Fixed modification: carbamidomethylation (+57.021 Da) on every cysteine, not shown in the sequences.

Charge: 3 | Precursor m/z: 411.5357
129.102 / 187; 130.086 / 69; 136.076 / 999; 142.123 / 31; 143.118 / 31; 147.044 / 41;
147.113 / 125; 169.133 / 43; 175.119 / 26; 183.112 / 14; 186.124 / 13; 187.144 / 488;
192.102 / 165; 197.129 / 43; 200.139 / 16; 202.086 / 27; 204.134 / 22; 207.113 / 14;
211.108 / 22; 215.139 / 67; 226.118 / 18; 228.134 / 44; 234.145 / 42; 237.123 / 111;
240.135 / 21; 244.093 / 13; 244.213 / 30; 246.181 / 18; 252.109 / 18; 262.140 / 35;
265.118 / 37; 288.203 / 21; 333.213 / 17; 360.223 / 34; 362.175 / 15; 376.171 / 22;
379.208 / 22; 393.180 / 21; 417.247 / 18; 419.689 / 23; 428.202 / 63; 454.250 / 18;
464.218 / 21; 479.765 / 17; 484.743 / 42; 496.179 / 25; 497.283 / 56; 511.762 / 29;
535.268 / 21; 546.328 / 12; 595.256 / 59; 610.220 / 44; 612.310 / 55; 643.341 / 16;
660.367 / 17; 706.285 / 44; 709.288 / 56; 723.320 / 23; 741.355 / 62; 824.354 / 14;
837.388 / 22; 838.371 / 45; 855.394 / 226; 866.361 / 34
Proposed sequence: YTINEDHNVK, 99%
Formula: C53H81N15O19
Calculated monoisotopic mass: 1231.5833 Da
Matched intensity: 72%
Bonds covered: 9 of 9
Annotated peaks:
129.102: y(1)-H2O
130.086: y(1)-NH3
136.076: immonium Y
147.113: y(1)
187.144: int. TI-CO
197.129: int. TI-H2O
200.139: int. IN-CO
215.139: int. TI
228.134: int. IN
237.123: a(2)
244.093: int. NE
246.181: y(2)
252.109: int. HN
265.118: b(2)
360.223: y(3)
362.175: y(6)-H2O^2+
419.689: y(7)-NH3^2+
428.202: y(7)^2+
484.743: y(8)^2+
496.179: int. NEDH
497.283: y(4)
535.268: y(9)^2+
612.310: y(5)
741.355: y(6)
837.388: y(7)-H2O
838.371: y(7)-NH3
855.394: y(7)

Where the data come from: Sample source (organism): Entamoeba histolytica HM-1:IMSS. Recorded for this sample: strain: HM-1:IMSS; material: trophozoites; genotype: empty vector (pEhEx-HA mock); treatment: DSP crosslinking; medium: BIS medium; extract: anti-HA co-immunoprecipitation eluate. The peptides come from proteins digested with trypsin. Measured on Orbitrap Fusion Lumos.